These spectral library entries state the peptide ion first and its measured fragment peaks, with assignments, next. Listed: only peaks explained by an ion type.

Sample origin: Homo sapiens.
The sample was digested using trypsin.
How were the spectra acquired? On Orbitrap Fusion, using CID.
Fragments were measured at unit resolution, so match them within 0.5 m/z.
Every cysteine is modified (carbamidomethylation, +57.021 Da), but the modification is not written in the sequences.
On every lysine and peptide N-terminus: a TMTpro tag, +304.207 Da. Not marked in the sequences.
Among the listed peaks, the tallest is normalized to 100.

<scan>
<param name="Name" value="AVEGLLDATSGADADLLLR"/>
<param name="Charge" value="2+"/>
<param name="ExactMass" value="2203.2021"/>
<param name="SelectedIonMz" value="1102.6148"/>
<mz>376.22 475.31 514.37 604.34 661.40 700.47 701.38 746.49 774.54 815.52 886.51 887.60 943.63 1002.65 1003.60 1030.64 1031.71 1073.63 1093.82 1131.66 1156.63 1174.74 1184.70 1202.67 1203.69 1243.81 1261.71 1300.88 1317.73 1389.88 1430.77 1431.77 1504.84 1505.83 1543.94 1600.85 1601.91 1690.85 1691.88 1729.92 1730.93 1828.97 1829.84</mz>
<intensity>12 16 42 26 12 45 10 8 25 9 8 26 11 83 13 24 7 27 13 22 9 15 6 100 21 7 6 7 34 10 29 10 33 11 6 39 12 27 7 22 8 17 10</intensity>
<ann>"b1" "b2" "y4" "b3" "b4" "y6" "y6 isotope" "a5" "b5" "y7" "y8" "b6" "y9" "b7" "b7 isotope" "y10" "y10 isotope" "b8" "precursor-H2O++" "y11" "b9-H2O" "b9" "y12-H2O" "y12" "y12 isotope" "b10-H2O" "b10" "b11-H2O" "y13" "b12" "y14" "y14 isotope" "b13" "b13 isotope" "y15" "y16" "y16 isotope" "b15" "b15 isotope" "y17" "y17 isotope" "y18" "y18 isotope"</ann>
</scan>
Conf.: 99%